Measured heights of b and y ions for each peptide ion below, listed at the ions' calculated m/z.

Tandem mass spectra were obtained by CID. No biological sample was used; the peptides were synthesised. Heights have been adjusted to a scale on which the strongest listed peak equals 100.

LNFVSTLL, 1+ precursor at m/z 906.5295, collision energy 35
Mz = 375.203, rel_int = 7, label = b3
Mz = 433.266, rel_int = 1, label = y4
Mz = 474.271, rel_int = 16, label = b4
Mz = 532.334, rel_int = 3, label = y5
Mz = 561.303, rel_int = 4, label = b5
Mz = 662.351, rel_int = 27, label = b6
Mz = 679.403, rel_int = 3, label = y6
Mz = 775.435, rel_int = 100, label = b7
Mz = 793.445, rel_int = 2, label = y7

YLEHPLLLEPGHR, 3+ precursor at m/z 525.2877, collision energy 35
Mz = 175.119, rel_int = 3, label = y1
Mz = 185.103, rel_int = 1, label = y3^2
Mz = 233.630, rel_int = 32, label = y4^2
Mz = 277.155, rel_int = 8, label = b2
Mz = 312.178, rel_int = 2, label = y2
Mz = 354.693, rel_int = 3, label = y6^2
Mz = 369.199, rel_int = 9, label = y3
Mz = 377.200, rel_int = 2, label = b6^2
Mz = 406.197, rel_int = 2, label = b3
Mz = 411.235, rel_int = 2, label = y7^2
Mz = 433.742, rel_int = 7, label = b7^2
Mz = 466.252, rel_int = 100, label = y4
Mz = 467.777, rel_int = 21, label = y8^2
Mz = 490.284, rel_int = 19, label = b8^2
Mz = 516.303, rel_int = 19, label = y9^2
Mz = 543.256, rel_int = 3, label = b4
Mz = 554.805, rel_int = 34, label = b9^2
Mz = 584.833, rel_int = 9, label = y10^2
Mz = 595.295, rel_int = 18, label = y5
Mz = 640.309, rel_int = 12, label = b5
Mz = 649.354, rel_int = 48, label = y11^2
Mz = 700.372, rel_int = 2, label = b12^2
Mz = 705.896, rel_int = 10, label = y12^2
Mz = 708.379, rel_int = 6, label = y6
Mz = 753.393, rel_int = 5, label = b6
Mz = 821.463, rel_int = 3, label = y7
Mz = 866.477, rel_int = 20, label = b7
Mz = 979.561, rel_int = 11, label = b8
Mz = 1031.600, rel_int = 3, label = y9
Mz = 1108.604, rel_int = 14, label = b9

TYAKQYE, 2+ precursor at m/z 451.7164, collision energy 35
Mz = 148.060, rel_int = 5, label = y1
Mz = 265.118, rel_int = 34, label = b2
Mz = 311.124, rel_int = 4, label = y2
Mz = 336.155, rel_int = 9, label = b3
Mz = 378.190, rel_int = 4, label = b6^2
Mz = 401.193, rel_int = 3, label = y6^2
Mz = 439.182, rel_int = 2, label = y3
Mz = 567.277, rel_int = 8, label = y4
Mz = 592.309, rel_int = 4, label = b5
Mz = 638.314, rel_int = 100, label = y5
Mz = 755.372, rel_int = 12, label = b6
Mz = 801.378, rel_int = 2, label = y6

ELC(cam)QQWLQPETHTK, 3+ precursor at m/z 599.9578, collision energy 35
Mz = 243.134, rel_int = 3, label = b2
Mz = 243.637, rel_int = 1, label = y4^2
Mz = 356.685, rel_int = 92, label = y6^2
Mz = 385.219, rel_int = 44, label = y3
Mz = 403.165, rel_int = 5, label = b3
Mz = 420.714, rel_int = 41, label = y7^2
Mz = 477.256, rel_int = 32, label = y8^2
Mz = 486.267, rel_int = 4, label = y4
Mz = 570.296, rel_int = 70, label = y9^2
Mz = 615.310, rel_int = 2, label = y5
Mz = 634.325, rel_int = 36, label = y10^2
Mz = 659.282, rel_int = 3, label = b5
Mz = 698.354, rel_int = 100, label = y11^2
Mz = 712.362, rel_int = 30, label = y6
Mz = 778.370, rel_int = 54, label = y12^2
Mz = 826.380, rel_int = 2, label = b13^2
Mz = 840.421, rel_int = 5, label = y7
Mz = 845.361, rel_int = 5, label = b6
Mz = 953.505, rel_int = 4, label = y8
Mz = 958.445, rel_int = 2, label = b7
Mz = 1086.504, rel_int = 2, label = b8

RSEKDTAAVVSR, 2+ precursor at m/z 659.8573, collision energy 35
Mz = 244.140, rel_int = 4, label = b2
Mz = 262.151, rel_int = 2, label = y2
Mz = 361.219, rel_int = 3, label = y3
Mz = 373.183, rel_int = 13, label = b3
Mz = 394.698, rel_int = 2, label = b7^2
Mz = 460.288, rel_int = 3, label = y4
Mz = 473.769, rel_int = 4, label = y9^2
Mz = 479.751, rel_int = 3, label = b9^2
Mz = 501.278, rel_int = 11, label = b4
Mz = 529.285, rel_int = 4, label = b10^2
Mz = 531.325, rel_int = 2, label = y5
Mz = 581.807, rel_int = 5, label = y11^2
Mz = 602.362, rel_int = 5, label = y6
Mz = 616.305, rel_int = 70, label = b5
Mz = 703.410, rel_int = 100, label = y7
Mz = 788.390, rel_int = 1, label = b7
Mz = 818.437, rel_int = 16, label = y8
Mz = 859.427, rel_int = 4, label = b8
Mz = 946.532, rel_int = 21, label = y9
Mz = 958.495, rel_int = 9, label = b9
Mz = 1057.564, rel_int = 8, label = b10
Mz = 1075.574, rel_int = 6, label = y10
Mz = 1144.596, rel_int = 8, label = b11
Mz = 1162.606, rel_int = 14, label = y11